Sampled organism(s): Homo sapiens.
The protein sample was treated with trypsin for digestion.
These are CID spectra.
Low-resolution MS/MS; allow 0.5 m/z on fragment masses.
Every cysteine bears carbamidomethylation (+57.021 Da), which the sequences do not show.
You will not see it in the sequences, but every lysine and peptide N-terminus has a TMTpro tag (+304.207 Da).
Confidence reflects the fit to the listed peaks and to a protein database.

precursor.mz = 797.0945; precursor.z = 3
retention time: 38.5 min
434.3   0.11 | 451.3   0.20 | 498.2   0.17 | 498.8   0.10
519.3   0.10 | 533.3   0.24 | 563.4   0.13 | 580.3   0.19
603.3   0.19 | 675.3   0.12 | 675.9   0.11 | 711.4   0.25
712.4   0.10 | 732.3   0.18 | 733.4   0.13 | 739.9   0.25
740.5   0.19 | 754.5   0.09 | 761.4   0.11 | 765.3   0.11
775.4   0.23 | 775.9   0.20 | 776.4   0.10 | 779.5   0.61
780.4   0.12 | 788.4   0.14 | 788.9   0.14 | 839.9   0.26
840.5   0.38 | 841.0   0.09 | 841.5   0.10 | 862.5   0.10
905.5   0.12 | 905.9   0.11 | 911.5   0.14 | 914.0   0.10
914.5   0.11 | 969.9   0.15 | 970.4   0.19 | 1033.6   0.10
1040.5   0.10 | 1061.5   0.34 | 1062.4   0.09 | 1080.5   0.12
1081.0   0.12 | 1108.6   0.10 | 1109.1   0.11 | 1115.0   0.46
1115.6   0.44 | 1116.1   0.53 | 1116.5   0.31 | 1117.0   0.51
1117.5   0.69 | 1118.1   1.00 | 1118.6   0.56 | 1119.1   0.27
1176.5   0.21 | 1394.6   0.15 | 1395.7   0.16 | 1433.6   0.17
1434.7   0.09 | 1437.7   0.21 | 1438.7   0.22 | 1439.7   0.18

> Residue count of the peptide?
13 amino acid residues.

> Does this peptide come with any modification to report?
No, none to report.

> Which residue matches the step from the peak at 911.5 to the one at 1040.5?
Gap 129.0: glutamate (E), residue mass 129.0.

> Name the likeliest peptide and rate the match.
EEKPAGEEAEMEK (99%)

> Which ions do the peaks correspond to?
y1: 451.3
y2: 580.3
y3: 711.4
y4: 840.5
y5: 911.5
y6: 1040.5
y10: 1394.6
y11(2+): 914.5
b1: 434.3
b3(2+): 498.2
b7(2+): 675.3
b8(2+): 739.9
b9(2+): 775.4
b10(2+): 839.9
b2 or y2-NH3: 563.4
y3 13C: 712.4
y10 13C: 1395.7

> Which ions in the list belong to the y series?
y1, y2, y3, y4, y5, y6, y10 and y11.